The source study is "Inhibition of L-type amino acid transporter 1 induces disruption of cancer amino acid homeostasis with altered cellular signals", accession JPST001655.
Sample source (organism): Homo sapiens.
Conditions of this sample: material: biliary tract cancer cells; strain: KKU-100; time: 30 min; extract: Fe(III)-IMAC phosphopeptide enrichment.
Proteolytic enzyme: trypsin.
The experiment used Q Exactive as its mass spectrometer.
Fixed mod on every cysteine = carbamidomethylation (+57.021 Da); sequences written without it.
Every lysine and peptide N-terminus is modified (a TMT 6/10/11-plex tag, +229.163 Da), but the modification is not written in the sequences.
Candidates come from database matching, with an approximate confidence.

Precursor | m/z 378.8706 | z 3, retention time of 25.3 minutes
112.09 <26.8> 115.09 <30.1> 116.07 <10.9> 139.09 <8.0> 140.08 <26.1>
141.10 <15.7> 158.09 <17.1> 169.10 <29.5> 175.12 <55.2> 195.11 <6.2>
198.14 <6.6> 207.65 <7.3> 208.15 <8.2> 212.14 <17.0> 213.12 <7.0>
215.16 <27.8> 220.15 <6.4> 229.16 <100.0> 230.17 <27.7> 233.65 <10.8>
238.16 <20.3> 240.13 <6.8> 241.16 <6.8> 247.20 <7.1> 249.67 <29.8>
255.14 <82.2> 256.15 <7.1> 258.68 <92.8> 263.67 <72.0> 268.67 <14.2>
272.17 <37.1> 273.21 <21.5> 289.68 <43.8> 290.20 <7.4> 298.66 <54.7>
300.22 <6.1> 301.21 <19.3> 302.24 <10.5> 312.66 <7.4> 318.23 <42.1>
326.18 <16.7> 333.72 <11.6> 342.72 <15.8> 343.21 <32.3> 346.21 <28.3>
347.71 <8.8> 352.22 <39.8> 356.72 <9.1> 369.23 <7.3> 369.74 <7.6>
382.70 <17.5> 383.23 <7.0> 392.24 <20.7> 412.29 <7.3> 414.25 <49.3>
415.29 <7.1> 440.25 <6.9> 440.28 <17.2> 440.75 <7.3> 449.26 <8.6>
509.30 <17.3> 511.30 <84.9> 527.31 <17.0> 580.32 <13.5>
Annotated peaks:
m/z 175.12: y1
m/z 272.17: y2
m/z 343.21: y3
m/z 414.25: y4
m/z 511.30: y5
m/z 256.15: y5^2
m/z 301.21: b1
m/z 229.16: b2^2
m/z 312.66: b3^2
m/z 158.09: y1-NH3
m/z 255.14: y2-NH3
m/z 326.18: y3-NH3
m/z 580.32: y6-H3PO4
m/z 440.28: b2-NH3
m/z 263.67: b3-H3PO4^2
m/z 347.71: b5-H3PO4^2
m/z 383.23: b6-H3PO4^2
m/z 273.21: a1
m/z 346.21: parent-H3PO4^3
m/z 141.10: int PA-CO
m/z 169.10: int PA
m/z 240.13: int PAA
m/z 112.09: imm. R-NH3
m/z 230.17: tag ion
Proposed peptides:
1) ARS(+79.97)PAAPR [confident, 99%]
Theoretical neutral mass: 1133.5909 Da
Cleavages seen: 7 of 7
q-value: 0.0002
From protein: GAS2-like protein 1 (GAS2L1, Q99501)
Position in protein: 477-484
Taxon: Homo sapiens
Observed mass: 1133.590 Da
Order taken from the database: none